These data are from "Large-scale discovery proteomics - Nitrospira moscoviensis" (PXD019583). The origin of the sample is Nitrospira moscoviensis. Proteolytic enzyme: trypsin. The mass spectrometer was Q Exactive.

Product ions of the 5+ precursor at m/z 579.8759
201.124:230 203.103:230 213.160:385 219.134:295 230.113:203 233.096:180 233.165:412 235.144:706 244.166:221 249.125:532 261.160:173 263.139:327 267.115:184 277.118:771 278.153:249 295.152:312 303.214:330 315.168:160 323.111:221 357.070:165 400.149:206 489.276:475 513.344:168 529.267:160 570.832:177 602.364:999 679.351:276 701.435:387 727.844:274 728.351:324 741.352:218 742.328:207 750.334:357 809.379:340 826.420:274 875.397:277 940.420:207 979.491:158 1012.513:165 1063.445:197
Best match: LVDSNTQIFEMYGSHGHGKDSGKEMK, 0.90
Elemental formula: C123H191N35O42S2 | Calculated monoisotopic mass: 2894.3327 Da | Mass error: +3.6 ppm | Matched intensity: 20% | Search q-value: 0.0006 | Organism: Nitrospira moscoviensis | Observed mass: 2894.343 Da
Annotated peaks:
m/z 278.15: y2
m/z 679.35: y6
m/z 979.49: y9
m/z 727.84: y14++
m/z 809.38: y15++
m/z 213.16: b2
m/z 529.27: b5
m/z 741.35: b7-NH3
m/z 728.35: y14++ 13C